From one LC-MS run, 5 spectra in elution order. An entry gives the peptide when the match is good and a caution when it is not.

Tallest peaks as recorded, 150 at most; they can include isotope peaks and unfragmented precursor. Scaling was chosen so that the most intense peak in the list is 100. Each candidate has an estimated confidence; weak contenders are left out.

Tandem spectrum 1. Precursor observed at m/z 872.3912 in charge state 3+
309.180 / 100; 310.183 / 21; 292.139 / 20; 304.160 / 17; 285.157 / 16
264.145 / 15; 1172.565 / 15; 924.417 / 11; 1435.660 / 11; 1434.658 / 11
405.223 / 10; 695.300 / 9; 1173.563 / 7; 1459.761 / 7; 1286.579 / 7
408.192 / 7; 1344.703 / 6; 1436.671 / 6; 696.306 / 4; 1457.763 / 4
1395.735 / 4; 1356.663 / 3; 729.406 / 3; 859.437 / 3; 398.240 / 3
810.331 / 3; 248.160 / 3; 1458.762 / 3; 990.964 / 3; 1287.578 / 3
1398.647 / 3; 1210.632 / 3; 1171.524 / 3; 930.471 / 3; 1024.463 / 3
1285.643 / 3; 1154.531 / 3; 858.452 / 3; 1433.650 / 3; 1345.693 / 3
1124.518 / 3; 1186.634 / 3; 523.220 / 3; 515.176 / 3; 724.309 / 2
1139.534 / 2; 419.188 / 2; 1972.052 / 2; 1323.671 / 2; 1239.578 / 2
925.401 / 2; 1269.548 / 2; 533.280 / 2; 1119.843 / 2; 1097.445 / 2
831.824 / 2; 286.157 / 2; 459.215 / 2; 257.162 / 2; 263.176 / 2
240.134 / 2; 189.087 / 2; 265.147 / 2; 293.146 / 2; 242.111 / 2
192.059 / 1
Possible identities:
1. [+57.0215]-PHIQSSHSNHFDFTLDTADC[+57.0215]TK	50%
2. PH[+57.0215]IQSSHSNHFDFTLDTADC[+57.0215]TK	25%
3. something else	25%
These differ only in where the modification sits.
Fragment matches under the best match: 248.160 is y2, 264.145 is a2, 265.147 is a2 13C, 292.139 is b2, 293.146 is b2 13C, 405.223 is b3, 408.192 is y3, 523.220 is y4, 533.280 is b4, 695.300 is y6, 696.306 is y6 13C, 810.331 is y7, 1024.463 is y9, 1097.445 is y19-17^2, 1171.524 is y10, 1269.548 is y11-17, 1286.579 is y11, 1287.578 is y11 13C, 1433.650 is y12

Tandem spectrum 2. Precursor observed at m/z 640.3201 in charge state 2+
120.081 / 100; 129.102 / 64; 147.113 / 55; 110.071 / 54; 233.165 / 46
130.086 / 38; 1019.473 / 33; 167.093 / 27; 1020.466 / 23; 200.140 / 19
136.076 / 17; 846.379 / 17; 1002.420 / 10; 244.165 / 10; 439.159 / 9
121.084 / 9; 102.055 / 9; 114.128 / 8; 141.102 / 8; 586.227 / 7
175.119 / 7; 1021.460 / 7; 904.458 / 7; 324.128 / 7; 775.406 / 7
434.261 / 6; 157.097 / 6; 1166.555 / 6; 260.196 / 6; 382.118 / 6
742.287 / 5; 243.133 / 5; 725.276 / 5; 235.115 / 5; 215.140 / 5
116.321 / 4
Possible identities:
1. LFDEH[+57.0215]FSSLK	70%
2. something else	30%
Fragment matches: 102.055 is imm E, 110.071 is imm H, 120.081 is imm F, 121.084 is imm F 13C, 129.102 is y1-18, 130.086 is y1-17, 147.113 is y1, 233.165 is a2, 260.196 is y2, 324.128 is internal EH[+57.0215], 434.261 is y4, 439.159 is internal DEH[+57.0215], 586.227 is internal FDEH[+57.0215], 775.406 is y6, 846.379 is b6, 904.458 is y7, 1002.420 is b8-18, 1019.473 is y8, 1166.555 is y9

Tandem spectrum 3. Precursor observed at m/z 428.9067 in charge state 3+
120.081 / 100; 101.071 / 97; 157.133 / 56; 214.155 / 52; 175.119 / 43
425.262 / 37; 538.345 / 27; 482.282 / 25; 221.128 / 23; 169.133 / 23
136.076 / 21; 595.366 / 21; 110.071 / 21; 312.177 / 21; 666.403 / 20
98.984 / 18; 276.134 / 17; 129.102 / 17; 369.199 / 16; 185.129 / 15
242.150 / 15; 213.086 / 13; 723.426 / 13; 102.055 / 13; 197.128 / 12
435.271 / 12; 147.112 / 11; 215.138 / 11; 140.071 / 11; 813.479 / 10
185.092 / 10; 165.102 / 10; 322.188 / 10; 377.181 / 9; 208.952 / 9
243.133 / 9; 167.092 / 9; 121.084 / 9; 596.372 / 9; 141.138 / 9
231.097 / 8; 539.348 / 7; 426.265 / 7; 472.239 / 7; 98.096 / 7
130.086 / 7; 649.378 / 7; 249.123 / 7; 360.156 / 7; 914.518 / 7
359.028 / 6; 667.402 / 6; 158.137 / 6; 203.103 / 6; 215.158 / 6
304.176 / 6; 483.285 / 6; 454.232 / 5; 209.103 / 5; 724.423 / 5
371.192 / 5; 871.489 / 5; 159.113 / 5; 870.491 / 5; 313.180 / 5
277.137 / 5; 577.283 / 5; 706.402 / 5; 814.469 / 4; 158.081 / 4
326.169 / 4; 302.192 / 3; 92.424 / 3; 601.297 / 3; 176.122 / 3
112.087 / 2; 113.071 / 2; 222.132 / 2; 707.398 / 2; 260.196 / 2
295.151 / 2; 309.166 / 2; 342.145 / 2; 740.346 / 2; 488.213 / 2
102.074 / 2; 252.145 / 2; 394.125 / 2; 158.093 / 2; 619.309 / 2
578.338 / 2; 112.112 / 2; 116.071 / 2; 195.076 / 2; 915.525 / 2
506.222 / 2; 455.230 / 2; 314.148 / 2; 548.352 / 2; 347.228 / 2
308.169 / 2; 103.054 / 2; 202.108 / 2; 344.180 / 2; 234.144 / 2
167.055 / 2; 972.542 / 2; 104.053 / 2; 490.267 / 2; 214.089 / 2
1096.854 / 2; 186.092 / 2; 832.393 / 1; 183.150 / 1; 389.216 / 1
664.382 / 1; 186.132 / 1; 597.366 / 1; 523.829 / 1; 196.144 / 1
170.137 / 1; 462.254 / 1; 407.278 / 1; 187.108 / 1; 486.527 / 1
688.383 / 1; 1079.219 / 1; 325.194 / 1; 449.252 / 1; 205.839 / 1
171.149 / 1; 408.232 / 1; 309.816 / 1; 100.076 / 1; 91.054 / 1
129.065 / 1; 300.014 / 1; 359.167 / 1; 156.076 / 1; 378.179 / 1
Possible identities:
1. [+57.0215]-ALETFQIIHR	65%
2. ALE[+57.0215]TFQIIHR	5%
3. something else	30%
These differ only in where the modification sits.
Fragment matches under the best match: 101.071 is a1, 102.055 is imm E, 102.074 is a1 13C, 110.071 is imm H, 112.087 is imm R-17, 120.081 is imm F, 121.084 is imm F 13C, 129.065 is b1, 158.093 is y1-17, 175.119 is y1, 176.122 is y1 13C, 203.103 is internal ET-28, 213.086 is internal ET-18, 214.089 is internal ET-18 13C, 214.155 is a2, 215.138 is internal LE-28, 215.158 is a2 13C, 221.128 is internal TF-28, 222.132 is internal TF-28 13C, 231.097 is internal ET, 242.150 is b2, 243.133 is internal LE, 249.123 is internal TF, 276.134 is internal FQ, 277.137 is internal FQ 13C, 295.151 is y2-17, 312.177 is y2, 313.180 is y2 13C, 325.194 is y5-17^2, 326.169 is internal LET-18, 344.180 is internal LET, 371.192 is b3, 377.181 is internal TFQ, 389.216 is internal FQI, 408.232 is y3-17, 425.262 is y3, 426.265 is y3 13C, 449.252 is y7-17^2, 454.232 is b4-18, 455.230 is b4-18 13C, 472.239 is b4, 490.267 is internal TFQI, 506.222 is internal ETFQ, 538.345 is y4, 539.348 is y4 13C, 601.297 is b5-18, 619.309 is b5, 649.378 is y5-17, 666.403 is y5, 667.402 is y5 13C, 813.479 is y6, 914.518 is y7, 915.525 is y7 13C

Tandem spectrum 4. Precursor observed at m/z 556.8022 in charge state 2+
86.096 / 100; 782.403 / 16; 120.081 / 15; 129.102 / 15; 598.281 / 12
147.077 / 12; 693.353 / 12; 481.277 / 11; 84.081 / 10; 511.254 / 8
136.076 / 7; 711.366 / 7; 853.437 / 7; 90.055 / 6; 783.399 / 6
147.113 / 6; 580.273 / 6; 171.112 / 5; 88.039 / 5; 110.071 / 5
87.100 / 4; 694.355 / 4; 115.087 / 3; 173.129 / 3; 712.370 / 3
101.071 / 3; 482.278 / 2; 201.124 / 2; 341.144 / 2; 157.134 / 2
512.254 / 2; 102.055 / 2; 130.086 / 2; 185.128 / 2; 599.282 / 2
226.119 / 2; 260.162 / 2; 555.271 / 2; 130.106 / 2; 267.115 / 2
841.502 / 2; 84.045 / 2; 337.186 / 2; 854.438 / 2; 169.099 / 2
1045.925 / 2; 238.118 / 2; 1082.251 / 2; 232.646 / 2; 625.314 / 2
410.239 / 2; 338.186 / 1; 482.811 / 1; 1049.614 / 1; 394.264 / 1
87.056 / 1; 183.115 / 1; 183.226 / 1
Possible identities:
1. [+57.0215]-VPEGASIAALGA	65%
2. VPE[+57.0215]GASIAALGA	5%
3. something else	30%
These differ only in where the modification sits.
Fragment matches under the best match: 84.045 is imm E-18, 86.096 is imm L/I, 87.100 is imm L/I 13C, 90.055 is y1, 102.055 is imm E, 129.102 is a1, 130.106 is a1 13C, 147.077 is y2, 157.134 is internal IA-28, 171.112 is internal LG, 173.129 is internal SI-28, 183.115 is internal SI-18, 185.128 is internal IA, 201.124 is internal SI, 260.162 is y3, 511.254 is b5, 512.254 is b5 13C, 580.273 is b6-18, 598.281 is b6, 599.282 is b6 13C, 693.353 is b7-18, 694.355 is b7-18 13C, 711.366 is b7, 712.370 is b7 13C, 782.403 is b8, 853.437 is b9, 854.438 is b9 13C

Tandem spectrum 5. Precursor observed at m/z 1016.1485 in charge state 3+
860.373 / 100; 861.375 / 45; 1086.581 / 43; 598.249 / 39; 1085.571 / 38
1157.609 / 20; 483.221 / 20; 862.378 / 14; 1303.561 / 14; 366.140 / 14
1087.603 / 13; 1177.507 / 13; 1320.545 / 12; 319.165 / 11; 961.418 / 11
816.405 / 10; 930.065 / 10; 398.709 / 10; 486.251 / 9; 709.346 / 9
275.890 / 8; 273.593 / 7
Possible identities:
1. GKTDLDVSLLN[+0.9840]GAGVDGLGSNTTPTNNDDGK	60%
2. something else	40%
Fragment matches: 319.165 is y3, 816.405 is b8, 860.373 is y8, 861.375 is y8 13C, 862.378 is y8 13C2, 961.418 is y9, 1157.609 is b11, 1303.561 is y13-17, 1320.545 is y13

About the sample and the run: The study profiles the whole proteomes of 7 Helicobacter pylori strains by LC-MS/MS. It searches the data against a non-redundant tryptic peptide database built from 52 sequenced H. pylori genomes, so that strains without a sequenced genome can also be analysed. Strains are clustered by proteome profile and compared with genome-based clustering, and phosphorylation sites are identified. Sample conditions: organism: Helicobacter pylori. The enzyme used for digestion was trypsin.